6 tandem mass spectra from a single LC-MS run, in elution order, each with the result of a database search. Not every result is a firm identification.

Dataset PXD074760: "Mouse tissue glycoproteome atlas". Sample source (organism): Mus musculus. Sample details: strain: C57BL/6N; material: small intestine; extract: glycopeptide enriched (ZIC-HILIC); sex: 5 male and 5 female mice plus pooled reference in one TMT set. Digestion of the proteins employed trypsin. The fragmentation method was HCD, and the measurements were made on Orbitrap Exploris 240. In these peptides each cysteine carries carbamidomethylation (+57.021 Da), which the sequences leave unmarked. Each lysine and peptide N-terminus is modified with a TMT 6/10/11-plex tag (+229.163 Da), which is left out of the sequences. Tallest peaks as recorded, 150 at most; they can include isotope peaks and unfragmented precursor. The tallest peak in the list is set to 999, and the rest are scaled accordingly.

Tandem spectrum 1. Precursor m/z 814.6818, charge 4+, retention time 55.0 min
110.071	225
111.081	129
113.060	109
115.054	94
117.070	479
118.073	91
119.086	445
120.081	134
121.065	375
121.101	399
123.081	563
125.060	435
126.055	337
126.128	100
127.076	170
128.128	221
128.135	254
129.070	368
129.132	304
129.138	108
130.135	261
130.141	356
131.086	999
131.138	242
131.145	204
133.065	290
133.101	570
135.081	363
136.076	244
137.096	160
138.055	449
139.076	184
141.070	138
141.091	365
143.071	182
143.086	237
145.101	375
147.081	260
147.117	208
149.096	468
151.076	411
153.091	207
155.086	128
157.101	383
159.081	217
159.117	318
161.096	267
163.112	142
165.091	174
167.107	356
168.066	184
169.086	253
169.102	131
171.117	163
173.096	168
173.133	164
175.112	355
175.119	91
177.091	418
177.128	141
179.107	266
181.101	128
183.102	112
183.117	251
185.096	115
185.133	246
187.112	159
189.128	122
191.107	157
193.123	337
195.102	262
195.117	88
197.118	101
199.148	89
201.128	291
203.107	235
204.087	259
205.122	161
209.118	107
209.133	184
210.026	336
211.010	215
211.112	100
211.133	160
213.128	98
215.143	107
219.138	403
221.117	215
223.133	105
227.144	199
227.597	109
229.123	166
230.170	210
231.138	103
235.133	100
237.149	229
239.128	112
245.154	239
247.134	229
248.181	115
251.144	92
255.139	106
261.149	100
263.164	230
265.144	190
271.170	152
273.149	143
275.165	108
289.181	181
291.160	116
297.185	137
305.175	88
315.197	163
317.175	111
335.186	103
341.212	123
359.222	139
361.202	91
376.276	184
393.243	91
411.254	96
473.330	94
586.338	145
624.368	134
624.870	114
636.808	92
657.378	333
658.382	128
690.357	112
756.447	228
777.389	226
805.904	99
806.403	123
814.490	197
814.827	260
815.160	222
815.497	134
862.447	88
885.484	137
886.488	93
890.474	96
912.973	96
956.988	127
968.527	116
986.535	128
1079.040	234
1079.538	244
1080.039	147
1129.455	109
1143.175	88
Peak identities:
| m/z | ion |
|---|---|
| 130.141 | reporter ion |
| 657.378 | b4 |
| 129.132 | reporter ion |
| 130.135 | reporter ion |
| 128.135 | reporter ion |
| 131.138 | reporter ion |
| 756.447 | b5 |
| 128.128 | reporter ion |
| 230.170 | intact tag |
| 131.145 | reporter ion |
| 586.338 | b3 |
| 885.484 | b6 |
| 624.368 | y9²⁺ |
| 658.382 | b4 13C |
| 986.535 | b7 |
| 968.527 | b7-H2O |
| 624.870 | y9²⁺ 13C |
| 129.138 | reporter ion |
| 126.128 | reporter ion |
| 890.474 | y8 |
| 886.488 | b6 13C |
| 175.119 | y1 |
ID: NLEAVETLGSTSTICSDKTGTLTQNR picked at isotope +1
Match confidence: weak

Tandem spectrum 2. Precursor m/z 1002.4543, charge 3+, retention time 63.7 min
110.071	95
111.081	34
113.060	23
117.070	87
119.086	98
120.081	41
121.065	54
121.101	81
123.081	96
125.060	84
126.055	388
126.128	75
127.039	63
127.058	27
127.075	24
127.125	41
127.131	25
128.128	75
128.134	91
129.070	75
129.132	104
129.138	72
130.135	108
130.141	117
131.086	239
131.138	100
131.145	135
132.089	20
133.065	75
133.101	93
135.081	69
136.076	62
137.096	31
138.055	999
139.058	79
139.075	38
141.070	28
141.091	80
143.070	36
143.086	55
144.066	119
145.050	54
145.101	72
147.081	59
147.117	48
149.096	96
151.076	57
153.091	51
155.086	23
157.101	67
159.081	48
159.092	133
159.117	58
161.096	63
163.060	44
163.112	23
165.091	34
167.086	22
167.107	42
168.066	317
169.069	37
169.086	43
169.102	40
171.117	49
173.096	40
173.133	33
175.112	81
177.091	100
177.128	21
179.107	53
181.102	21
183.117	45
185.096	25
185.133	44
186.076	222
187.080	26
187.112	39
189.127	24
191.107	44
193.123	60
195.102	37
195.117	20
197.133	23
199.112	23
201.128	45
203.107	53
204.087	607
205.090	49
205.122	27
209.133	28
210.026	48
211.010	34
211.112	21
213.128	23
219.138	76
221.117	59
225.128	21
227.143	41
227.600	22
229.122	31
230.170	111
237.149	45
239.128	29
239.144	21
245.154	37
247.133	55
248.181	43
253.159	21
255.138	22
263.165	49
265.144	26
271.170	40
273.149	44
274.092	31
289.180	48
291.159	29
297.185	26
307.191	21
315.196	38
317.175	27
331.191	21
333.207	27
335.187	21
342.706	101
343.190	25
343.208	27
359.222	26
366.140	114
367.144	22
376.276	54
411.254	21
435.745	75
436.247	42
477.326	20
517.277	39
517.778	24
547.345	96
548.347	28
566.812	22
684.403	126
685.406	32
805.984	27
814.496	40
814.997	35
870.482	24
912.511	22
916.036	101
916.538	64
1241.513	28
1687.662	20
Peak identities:
| m/z | ion |
|---|---|
| 131.145 | reporter ion |
| 159.092 | imm(W) |
| 684.403 | b4 |
| 130.141 | reporter ion |
| 230.170 | intact tag |
| 130.135 | reporter ion |
| 129.132 | reporter ion |
| 342.706 | b4²⁺ |
| 131.138 | reporter ion |
| 547.345 | b3 |
| 110.071 | imm(H) |
| 128.134 | reporter ion |
| 126.128 | reporter ion |
| 435.745 | b5²⁺ |
| 128.128 | reporter ion |
| 129.138 | reporter ion |
| 136.076 | imm(Y) |
| 436.247 | b5²⁺ 13C |
| 120.081 | imm(F) |
| 127.125 | reporter ion |
| 517.277 | b6²⁺ |
| 685.406 | b4 13C |
| 548.347 | b3 13C |
| 1241.513 | y11 |
| 343.208 | b4²⁺ 13C |
| 127.131 | reporter ion |
| 517.778 | b6²⁺ 13C |
| 870.482 | b5 |
| 566.812 | b7²⁺ |
| 1687.662 | y15 |
ID: AFVHWYVGEGMEEGEFSEAREDMA
Match confidence: weak

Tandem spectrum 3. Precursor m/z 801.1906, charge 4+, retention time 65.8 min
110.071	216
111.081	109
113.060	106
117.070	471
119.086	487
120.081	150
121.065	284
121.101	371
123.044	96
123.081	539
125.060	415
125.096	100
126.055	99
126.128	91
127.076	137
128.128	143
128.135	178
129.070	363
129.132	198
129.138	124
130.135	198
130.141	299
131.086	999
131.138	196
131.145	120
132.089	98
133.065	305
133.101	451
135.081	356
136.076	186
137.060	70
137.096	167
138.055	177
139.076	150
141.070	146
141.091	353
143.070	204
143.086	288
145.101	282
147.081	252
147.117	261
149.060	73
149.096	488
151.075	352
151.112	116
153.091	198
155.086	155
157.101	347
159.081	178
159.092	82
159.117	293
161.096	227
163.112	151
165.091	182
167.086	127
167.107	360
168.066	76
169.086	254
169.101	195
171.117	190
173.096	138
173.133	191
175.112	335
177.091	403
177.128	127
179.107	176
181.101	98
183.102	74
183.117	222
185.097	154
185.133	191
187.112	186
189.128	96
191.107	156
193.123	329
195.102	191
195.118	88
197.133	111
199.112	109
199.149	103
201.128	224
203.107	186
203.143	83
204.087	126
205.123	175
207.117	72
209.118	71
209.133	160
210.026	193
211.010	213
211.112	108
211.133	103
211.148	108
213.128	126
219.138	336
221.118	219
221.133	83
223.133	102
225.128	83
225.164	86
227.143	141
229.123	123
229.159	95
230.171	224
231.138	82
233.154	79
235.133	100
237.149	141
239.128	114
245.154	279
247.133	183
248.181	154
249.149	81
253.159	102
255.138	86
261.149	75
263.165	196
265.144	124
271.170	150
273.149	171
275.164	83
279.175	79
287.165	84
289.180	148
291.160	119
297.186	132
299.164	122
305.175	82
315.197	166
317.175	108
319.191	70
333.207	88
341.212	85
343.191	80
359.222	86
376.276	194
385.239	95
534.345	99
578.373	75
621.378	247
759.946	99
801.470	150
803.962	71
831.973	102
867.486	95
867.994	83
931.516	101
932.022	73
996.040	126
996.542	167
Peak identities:
| m/z | ion |
|---|---|
| 130.141 | reporter ion |
| 621.378 | y4 |
| 230.171 | intact tag |
| 129.132 | reporter ion |
| 130.135 | reporter ion |
| 131.138 | reporter ion |
| 376.276 | y1 |
| 128.135 | reporter ion |
| 996.542 | b15²⁺ 13C |
| 128.128 | reporter ion |
| 996.040 | b15²⁺ |
| 129.138 | reporter ion |
| 131.145 | reporter ion |
| 831.973 | b12²⁺ |
| 931.516 | b14²⁺ |
| 759.946 | b10²⁺ |
| 534.345 | y3 |
| 867.486 | b13²⁺ |
| 126.128 | reporter ion |
| 867.994 | b13²⁺ 13C |
| 932.022 | b14²⁺ 13C |
ID: DTKELVSSTVSGAQEMVSSSVSSAK
Match confidence: strong
Calculated monoisotopic mass: 3200.7055 Da
Explained intensity: 12%
Backbone bonds with an ion: 8 of 24
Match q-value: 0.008

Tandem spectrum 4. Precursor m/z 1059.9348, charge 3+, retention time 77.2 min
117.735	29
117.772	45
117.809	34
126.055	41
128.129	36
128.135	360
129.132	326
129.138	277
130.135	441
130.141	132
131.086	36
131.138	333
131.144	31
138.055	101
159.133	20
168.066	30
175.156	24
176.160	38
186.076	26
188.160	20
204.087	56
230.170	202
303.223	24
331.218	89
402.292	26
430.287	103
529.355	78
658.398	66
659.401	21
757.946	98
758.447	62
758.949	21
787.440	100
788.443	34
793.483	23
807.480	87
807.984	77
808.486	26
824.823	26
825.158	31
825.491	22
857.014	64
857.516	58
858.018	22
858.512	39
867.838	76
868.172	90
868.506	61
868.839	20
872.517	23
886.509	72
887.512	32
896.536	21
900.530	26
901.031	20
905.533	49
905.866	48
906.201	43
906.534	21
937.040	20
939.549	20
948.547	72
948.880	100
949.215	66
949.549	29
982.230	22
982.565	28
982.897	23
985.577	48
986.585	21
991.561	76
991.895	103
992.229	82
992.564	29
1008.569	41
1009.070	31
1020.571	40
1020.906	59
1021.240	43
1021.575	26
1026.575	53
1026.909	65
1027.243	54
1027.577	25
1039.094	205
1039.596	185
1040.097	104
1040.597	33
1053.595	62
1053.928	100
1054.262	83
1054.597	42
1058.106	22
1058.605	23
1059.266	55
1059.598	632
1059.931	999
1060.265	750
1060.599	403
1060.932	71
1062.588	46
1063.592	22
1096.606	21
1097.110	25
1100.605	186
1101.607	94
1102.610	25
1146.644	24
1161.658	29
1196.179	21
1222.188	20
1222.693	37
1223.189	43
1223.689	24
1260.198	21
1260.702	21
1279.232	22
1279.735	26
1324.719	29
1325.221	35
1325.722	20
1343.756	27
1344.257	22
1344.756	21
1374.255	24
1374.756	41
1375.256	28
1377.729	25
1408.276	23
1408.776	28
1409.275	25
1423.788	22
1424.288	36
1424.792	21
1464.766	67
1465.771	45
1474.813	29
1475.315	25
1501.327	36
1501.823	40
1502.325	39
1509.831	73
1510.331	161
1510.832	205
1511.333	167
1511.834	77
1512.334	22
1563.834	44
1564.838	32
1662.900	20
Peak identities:
| m/z | ion |
|---|---|
| 1059.931 | p³⁺ 13C |
| 1060.265 | p³⁺ 13C2 |
| 1059.598 | p³⁺ |
| 130.135 | reporter ion |
| 1060.599 | p³⁺ 13C3 |
| 128.135 | reporter ion |
| 131.138 | reporter ion |
| 129.132 | reporter ion |
| 129.138 | reporter ion |
| 1039.094 | y15²⁺ |
| 230.170 | intact tag |
| 1100.605 | b8 |
| 1039.596 | y15²⁺ 13C |
| 130.141 | reporter ion |
| 1040.097 | y15²⁺ 13C2 |
| 430.287 | b2 |
| 787.440 | b5 |
| 1053.928 | p-H2O³⁺ 13C |
| 757.946 | b10²⁺ |
| 1101.607 | b8 13C |
| 331.218 | b1 |
| 807.480 | b11²⁺ |
| 1054.262 | p-H2O³⁺ 13C2 |
| 529.355 | b3 |
| 807.984 | b11²⁺ 13C |
| 886.509 | b6 |
| 1464.766 | y11 |
| 658.398 | b4 |
| 857.014 | b12²⁺ |
| 758.447 | b10²⁺ 13C |
| 1053.595 | p-H2O³⁺ |
| 857.516 | b12²⁺ 13C |
| 985.577 | b7 |
| 1062.588 | y7 |
| 1465.771 | y11 13C |
| 1563.834 | y12 |
| 1054.597 | p-H2O³⁺ 13C3 |
| 1008.569 | b15²⁺ |
| 1374.756 | y21²⁺ 13C |
| 858.512 | a6 |
| 1424.288 | y22²⁺ 13C |
| 128.129 | reporter ion |
| 1325.221 | y20²⁺ 13C |
| 788.443 | b5 13C |
| 1040.597 | y15²⁺ 13C3 |
| 887.512 | b6 13C |
| 1564.838 | y12 13C |
| 131.144 | reporter ion |
| 1009.070 | b15²⁺ 13C |
| 1161.658 | y8 |
| 1324.719 | y20²⁺ |
| 1375.256 | y21²⁺ 13C2 |
| 900.530 | b13²⁺ |
| 402.292 | a2 |
| 808.486 | b11²⁺ 13C2 |
| 1377.729 | y10 |
| 1102.610 | b8 13C2 |
| 1097.110 | y16²⁺ 13C |
| 1374.255 | y21²⁺ |
| 303.223 | a1 |
| 1058.605 | b16²⁺ 13C |
| 858.018 | b12²⁺ 13C2 |
| 1058.106 | b16²⁺ |
| 1063.592 | y7 13C |
| 1423.788 | y22²⁺ |
| 758.949 | b10²⁺ 13C2 |
| 1096.606 | y16²⁺ |
| 1260.702 | y19²⁺ 13C |
| 1260.198 | y19²⁺ |
| 986.585 | b7 13C |
| 1424.792 | y22²⁺ 13C2 |
| 659.401 | b4 13C |
| 1662.900 | y13 |
| 901.031 | b13²⁺ 13C |
| 1325.722 | y20²⁺ 13C2 |
ID: TVVEEVVDGKVVSSEVKEIEESV picked at isotope +1
Match confidence: very strong
Calculated monoisotopic mass: 3175.7684 Da
Explained intensity: 70%
Backbone bonds with an ion: 14 of 22
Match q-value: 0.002

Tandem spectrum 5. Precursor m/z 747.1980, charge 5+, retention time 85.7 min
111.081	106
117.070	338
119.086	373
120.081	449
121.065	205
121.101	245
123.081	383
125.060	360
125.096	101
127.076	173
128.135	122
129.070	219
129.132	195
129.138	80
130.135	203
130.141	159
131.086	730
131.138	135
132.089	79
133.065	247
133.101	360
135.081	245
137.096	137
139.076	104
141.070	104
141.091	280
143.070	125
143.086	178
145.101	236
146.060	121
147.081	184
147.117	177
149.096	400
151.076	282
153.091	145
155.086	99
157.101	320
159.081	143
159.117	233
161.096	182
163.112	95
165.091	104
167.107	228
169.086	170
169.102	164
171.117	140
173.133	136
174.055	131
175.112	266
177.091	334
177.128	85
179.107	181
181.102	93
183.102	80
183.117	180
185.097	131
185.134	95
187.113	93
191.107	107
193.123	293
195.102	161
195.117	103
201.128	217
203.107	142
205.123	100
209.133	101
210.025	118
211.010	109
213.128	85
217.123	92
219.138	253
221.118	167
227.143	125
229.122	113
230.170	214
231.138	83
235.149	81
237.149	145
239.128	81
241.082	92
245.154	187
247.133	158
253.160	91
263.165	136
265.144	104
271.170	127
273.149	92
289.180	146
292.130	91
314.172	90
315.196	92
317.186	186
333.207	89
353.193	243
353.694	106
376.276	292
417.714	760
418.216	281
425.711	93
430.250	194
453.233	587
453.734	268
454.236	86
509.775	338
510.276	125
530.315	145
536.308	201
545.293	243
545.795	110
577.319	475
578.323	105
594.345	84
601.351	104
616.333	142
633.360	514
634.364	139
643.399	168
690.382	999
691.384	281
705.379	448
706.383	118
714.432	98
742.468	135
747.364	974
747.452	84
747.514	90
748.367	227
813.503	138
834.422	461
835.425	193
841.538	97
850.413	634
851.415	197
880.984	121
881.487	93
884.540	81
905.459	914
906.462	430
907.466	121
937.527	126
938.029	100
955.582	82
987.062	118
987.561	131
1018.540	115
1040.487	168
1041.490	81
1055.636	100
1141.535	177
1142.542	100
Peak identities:
| m/z | ion |
|---|---|
| 690.382 | y4 |
| 905.459 | b6 |
| 850.413 | y5 |
| 633.360 | y3 |
| 577.319 | b3 |
| 834.422 | b5 |
| 120.081 | imm(F) |
| 705.379 | b4 |
| 906.462 | b6 13C |
| 376.276 | y1 |
| 691.384 | y4 13C |
| 230.170 | intact tag |
| 130.135 | reporter ion |
| 536.308 | y2 |
| 851.415 | y5 13C |
| 129.132 | reporter ion |
| 430.250 | b2 |
| 835.425 | b5 13C |
| 317.186 | y3²⁺ |
| 1141.535 | y7 |
| 643.399 | GDKL internal |
| 1040.487 | y6 |
| 130.141 | reporter ion |
| 530.315 | GDK internal |
| 616.333 | y3-NH3 |
| 634.364 | y3 13C |
| 131.138 | reporter ion |
| 987.561 | b15²⁺ 13C |
| 937.527 | b14²⁺ |
| 128.135 | reporter ion |
| 907.466 | b6 13C2 |
| 880.984 | b13²⁺ |
| 706.383 | b4 13C |
| 987.062 | b15²⁺ |
| 1018.540 | b7 |
| 578.323 | b3 13C |
| 601.351 | AGDK internal |
| 938.029 | b14²⁺ 13C |
| 1142.542 | y7 13C |
| 425.711 | y5²⁺ |
| 881.487 | b13²⁺ 13C |
| 314.172 | EAL internal |
| 1041.490 | y6 13C |
| 129.138 | reporter ion |
ID: EAFQEALAAAGDKLVVVDFSATW(+3.99)CGPCK
Match confidence: strong
Calculated monoisotopic mass: 3730.9307 Da
Explained intensity: 35%
Backbone bonds with an ion: 16 of 27

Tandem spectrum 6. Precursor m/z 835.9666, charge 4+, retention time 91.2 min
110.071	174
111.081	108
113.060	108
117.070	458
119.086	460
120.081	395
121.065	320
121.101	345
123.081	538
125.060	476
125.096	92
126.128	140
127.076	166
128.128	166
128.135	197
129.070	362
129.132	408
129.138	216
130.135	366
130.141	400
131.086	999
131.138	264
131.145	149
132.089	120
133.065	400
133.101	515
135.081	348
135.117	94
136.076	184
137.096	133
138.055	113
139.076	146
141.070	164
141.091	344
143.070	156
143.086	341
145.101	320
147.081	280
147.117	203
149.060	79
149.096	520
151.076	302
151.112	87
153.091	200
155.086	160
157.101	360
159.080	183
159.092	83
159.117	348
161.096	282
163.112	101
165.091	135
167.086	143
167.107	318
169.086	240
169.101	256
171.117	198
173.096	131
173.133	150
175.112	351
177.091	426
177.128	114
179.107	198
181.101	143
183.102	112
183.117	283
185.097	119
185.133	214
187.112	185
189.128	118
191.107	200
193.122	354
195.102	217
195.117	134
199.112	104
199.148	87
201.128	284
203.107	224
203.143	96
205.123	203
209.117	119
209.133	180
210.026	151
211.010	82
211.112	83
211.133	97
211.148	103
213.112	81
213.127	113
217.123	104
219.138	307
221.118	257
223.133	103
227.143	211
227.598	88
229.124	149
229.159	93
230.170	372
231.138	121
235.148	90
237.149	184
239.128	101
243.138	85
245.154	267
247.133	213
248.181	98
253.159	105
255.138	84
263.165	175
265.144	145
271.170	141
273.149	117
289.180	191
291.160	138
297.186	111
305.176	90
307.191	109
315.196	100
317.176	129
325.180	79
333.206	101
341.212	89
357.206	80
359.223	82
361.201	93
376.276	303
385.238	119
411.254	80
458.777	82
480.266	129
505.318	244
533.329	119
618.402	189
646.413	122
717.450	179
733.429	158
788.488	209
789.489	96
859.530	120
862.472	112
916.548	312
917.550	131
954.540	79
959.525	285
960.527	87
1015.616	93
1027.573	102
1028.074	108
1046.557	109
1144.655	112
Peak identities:
| m/z | ion |
|---|---|
| 129.132 | reporter ion |
| 130.141 | reporter ion |
| 120.081 | imm(F) |
| 230.170 | intact tag |
| 130.135 | reporter ion |
| 916.548 | b7 |
| 376.276 | y1 |
| 959.525 | y6 |
| 131.138 | reporter ion |
| 505.318 | y2 |
| 129.138 | reporter ion |
| 788.488 | b5 |
| 128.135 | reporter ion |
| 618.402 | y3 |
| 717.450 | b4 |
| 128.128 | reporter ion |
| 733.429 | y4 |
| 131.145 | reporter ion |
| 126.128 | reporter ion |
| 917.550 | b7 13C |
| 480.266 | y6²⁺ |
| 646.413 | b3 |
| 859.530 | b6 |
| 533.329 | b2 |
| 862.472 | y5 |
| 1144.655 | b9 |
| 1046.557 | y7 |
| 1028.074 | b14²⁺ 13C |
| 1027.573 | b14²⁺ |
| 789.489 | b5 13C |
| 1015.616 | b8 |
| 960.527 | y6 13C |
| 159.092 | imm(W) |
ID: W(+3.99)LLAAAGVEFEEKFIQSPEDLEK
Match confidence: weak